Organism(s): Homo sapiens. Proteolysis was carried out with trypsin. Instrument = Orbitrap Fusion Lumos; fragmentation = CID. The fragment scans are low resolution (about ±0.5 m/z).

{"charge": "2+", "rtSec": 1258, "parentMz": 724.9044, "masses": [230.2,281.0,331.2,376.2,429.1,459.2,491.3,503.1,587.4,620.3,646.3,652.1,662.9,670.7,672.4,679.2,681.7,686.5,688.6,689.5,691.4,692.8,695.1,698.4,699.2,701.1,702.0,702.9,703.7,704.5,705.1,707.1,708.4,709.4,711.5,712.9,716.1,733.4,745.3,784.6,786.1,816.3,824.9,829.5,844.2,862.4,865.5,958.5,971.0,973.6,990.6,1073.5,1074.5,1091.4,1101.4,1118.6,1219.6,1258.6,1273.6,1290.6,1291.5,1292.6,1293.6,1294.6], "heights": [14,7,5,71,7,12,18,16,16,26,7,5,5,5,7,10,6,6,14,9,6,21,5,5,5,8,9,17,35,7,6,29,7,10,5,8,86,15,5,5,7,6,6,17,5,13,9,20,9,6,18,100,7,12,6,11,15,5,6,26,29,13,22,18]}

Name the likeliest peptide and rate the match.
#1 [+229.1629]-TQQEIEDK[+229.1629] [very strong, 99%]

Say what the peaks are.
1073.5	b7
716.1	p-H2O(2+)
376.2	y1
620.3	y3
958.5	b6
990.6	y6
491.3	y2
829.5	b5
587.4	b3
733.4	y4
862.4	y5
459.2	b2
1118.6	y7
1074.5	b7 13C
973.6	y6-NH3
1101.4	y7-NH3
698.4	b4-H2O
331.2	b1

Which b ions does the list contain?
b1, b2, b3, b5, b6 and b7.

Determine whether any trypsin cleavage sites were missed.
None present.

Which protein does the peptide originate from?
Uncharacterized protein C8orf76 (C8orf76, Q96K31), residues 293 to 300 (other genes whose proteins hold it: 1).

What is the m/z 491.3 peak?
The signal at m/z 491.3 is annotated y2: the last 2 residues (DK), charge 1+.